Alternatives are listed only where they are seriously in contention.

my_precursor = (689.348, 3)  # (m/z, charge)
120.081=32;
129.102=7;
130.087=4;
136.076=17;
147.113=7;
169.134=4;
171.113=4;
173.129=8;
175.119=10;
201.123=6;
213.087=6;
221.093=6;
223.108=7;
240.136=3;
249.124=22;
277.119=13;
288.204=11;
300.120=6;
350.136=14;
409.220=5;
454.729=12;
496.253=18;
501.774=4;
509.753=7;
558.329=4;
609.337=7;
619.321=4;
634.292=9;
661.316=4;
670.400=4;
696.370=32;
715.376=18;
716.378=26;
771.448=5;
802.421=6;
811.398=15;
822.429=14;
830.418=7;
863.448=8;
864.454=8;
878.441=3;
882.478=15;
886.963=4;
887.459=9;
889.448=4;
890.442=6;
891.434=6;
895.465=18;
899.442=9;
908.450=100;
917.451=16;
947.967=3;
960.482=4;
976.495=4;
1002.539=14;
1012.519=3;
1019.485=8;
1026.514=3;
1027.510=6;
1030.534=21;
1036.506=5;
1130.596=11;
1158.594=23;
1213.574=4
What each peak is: y1 at 175.119, y3 at 409.220, y4 at 496.253, y5 at 609.337, y6 at 696.370, y7 at 811.398, y8 at 908.450, y8(2+) at 454.729, y9 at 1036.506, y16(2+) at 895.465, b2 at 277.119, b5 at 634.292, b7 at 830.418, b8 at 917.451, b9 at 1030.534, b10 at 1158.594, y8-18 at 890.442, y9-17 at 1019.485, y9-18(2+) at 509.753, b8-18 at 899.442, b9-18 at 1012.519, b11-18(2+) at 619.321, a2 at 249.124, a7 at 802.421, a9 at 1002.539, a10 at 1130.596, SL-28 internal at 173.129, SL internal at 201.123, PD internal at 213.087, PDS internal at 300.120, imm(F) at 120.081
Likeliest peptide: FESNRPVSLQPDSISFSR, almost certain, 99%
Mods: none
Monoisotopic mass: 2065.0229 Da
Intensity explained: 65%
Bonds covered: 12 of 17
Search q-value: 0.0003
Protein: Karst, isoform E (kst, A8JNJ6)
Taxon: Drosophila melanogaster
Order taken from the database: F1-E2, S3-R5, P6-V7, F16-S17

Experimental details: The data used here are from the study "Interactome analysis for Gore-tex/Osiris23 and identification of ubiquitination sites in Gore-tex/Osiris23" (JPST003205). Origin (species): Drosophila melanogaster. Sample details: strain: Schneider 2 (S2) cells; material: cultured cells; medium: Sf-900II serum-free medium. Digestion was done with trypsin.